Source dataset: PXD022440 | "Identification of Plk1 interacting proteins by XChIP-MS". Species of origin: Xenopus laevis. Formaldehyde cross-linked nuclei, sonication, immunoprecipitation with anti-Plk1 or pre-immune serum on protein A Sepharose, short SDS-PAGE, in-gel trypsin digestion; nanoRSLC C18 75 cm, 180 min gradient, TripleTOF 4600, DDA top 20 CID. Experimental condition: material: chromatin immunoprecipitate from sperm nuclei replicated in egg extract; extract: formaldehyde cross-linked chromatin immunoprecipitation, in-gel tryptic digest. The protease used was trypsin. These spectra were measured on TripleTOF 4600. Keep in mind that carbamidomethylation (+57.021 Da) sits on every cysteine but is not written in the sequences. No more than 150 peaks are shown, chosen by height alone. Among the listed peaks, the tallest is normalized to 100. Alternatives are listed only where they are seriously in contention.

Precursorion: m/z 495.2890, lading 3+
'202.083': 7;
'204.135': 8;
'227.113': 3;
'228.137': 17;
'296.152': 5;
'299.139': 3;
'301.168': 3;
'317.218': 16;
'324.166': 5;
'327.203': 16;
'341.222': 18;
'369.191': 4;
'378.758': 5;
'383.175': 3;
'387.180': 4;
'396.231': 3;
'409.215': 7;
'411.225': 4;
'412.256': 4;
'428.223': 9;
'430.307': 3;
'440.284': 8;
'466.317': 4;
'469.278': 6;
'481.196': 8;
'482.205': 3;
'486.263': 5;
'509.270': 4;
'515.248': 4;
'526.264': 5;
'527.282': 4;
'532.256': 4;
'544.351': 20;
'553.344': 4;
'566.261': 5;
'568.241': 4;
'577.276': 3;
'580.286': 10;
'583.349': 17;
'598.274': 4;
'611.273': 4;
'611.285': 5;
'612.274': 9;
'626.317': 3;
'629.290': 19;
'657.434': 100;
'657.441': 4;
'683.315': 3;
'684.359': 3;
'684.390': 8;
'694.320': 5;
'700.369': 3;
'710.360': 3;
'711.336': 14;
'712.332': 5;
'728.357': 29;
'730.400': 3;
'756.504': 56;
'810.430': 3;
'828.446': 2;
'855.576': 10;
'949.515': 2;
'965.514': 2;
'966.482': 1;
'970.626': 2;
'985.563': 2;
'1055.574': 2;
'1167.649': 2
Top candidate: ALENSNVVINLIGK, probability 99%
Mods: none; Elemental formula: C65H114N18O21; Measured neutral mass: 1482.845 Da; Stretches of unproven order: A1-N4, G13-K14
Matched peaks: y2 = 204.135, y3 = 317.218, y4 = 430.307, y5 = 544.351, y6 = 657.434, y7 = 756.504, y7^2+ = 378.758, y8 = 855.576, b4 = 428.223, b5 = 515.248, b6 = 629.290, b7 = 728.357, b11 = 1167.649, b6-H2O = 611.273, b6-NH3 = 612.274, b7-H2O = 710.360, b7-NH3 = 711.336, a7 = 700.369, int NS = 202.083, int IN = 228.137, int VIN = 327.203, int INL = 341.222